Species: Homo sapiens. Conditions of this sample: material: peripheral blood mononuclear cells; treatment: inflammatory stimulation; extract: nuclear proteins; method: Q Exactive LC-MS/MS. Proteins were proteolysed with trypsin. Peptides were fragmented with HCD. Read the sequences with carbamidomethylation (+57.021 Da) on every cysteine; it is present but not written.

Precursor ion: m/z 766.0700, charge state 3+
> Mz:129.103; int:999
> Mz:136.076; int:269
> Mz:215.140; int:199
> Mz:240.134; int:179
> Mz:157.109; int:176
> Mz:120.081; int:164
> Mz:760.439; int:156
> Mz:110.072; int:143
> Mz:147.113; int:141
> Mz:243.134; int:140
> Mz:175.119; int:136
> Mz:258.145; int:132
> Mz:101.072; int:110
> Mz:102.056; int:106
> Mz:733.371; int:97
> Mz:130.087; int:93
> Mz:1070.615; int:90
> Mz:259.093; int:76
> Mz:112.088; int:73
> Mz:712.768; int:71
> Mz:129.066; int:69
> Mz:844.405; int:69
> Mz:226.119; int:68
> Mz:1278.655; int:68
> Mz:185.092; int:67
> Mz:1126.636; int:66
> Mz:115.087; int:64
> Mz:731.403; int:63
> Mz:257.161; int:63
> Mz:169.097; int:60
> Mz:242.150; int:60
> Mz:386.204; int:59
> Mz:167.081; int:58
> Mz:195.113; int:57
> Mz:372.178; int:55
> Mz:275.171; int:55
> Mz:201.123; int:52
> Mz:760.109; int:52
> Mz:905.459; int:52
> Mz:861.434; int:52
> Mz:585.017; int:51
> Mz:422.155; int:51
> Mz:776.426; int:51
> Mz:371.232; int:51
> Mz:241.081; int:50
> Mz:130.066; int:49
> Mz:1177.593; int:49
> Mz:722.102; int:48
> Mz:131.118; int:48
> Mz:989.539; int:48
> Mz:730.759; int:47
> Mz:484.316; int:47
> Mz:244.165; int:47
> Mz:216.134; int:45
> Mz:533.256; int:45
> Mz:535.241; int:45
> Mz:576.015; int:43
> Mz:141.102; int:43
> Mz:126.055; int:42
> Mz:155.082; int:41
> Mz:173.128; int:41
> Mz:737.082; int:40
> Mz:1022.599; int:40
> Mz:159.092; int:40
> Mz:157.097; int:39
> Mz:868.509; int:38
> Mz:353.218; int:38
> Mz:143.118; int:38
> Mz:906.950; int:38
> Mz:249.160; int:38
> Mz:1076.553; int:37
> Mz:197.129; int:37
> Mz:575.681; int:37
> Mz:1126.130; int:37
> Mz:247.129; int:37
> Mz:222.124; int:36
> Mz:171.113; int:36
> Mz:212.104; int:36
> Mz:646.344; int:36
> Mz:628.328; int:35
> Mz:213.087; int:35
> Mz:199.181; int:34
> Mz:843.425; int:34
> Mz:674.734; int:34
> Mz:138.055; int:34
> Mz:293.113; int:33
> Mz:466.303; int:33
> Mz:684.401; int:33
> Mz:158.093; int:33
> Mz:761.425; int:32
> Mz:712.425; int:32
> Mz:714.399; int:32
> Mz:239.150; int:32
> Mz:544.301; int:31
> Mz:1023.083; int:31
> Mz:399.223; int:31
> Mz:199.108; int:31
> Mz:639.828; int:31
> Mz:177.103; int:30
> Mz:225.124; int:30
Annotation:
y1+ +K 147.113
y2+ +Q 275.171
y4+ +EE 533.256
y5+ +L 646.344
y6+ +S 733.371
y7+ +Q 861.434
y8+ +K 989.539
y9+ +S 1076.553
y10+ +T 1177.593
y11+ +T 1278.655
y11++ 639.828
y15++ 906.950
b2+ +IE 243.134
b3+ +K 371.232
b4+ +L 484.316
b7+ +EEY 905.459
y1-H2O+ 129.103
y1-NH3+ 130.087
y2-H2O+ 257.161
y2-NH3+ 258.145
y3-H2O+ 386.204
y5-H2O+ 628.328
y7-H2O+ 843.425
y7-NH3+ 844.405
b2-H2O+ 225.124
b3-H2O+ 353.218
b4-H2O+ 466.303
a2+ 215.140
internal LEE 372.178
internal EEY 422.155
internal LEEY 535.241
imm Q 101.072
imm E 102.056
imm Y 136.076
Match: IEKLEEYITTSKQSLEEQK (confidence 0.99)
PTMs: none | Formula: C100H166N24O37 | Calculated mass: 2295.1846 Da | Bonds covered: 14 of 18 | Source protein: Structural maintenance of chromosomes protein 1A (SMC1A, Q14683) | Location: 435-453 | Precursor neutral mass: 2295.188 Da | Order not fixed by the main ion series: I1-E2, E5-Y7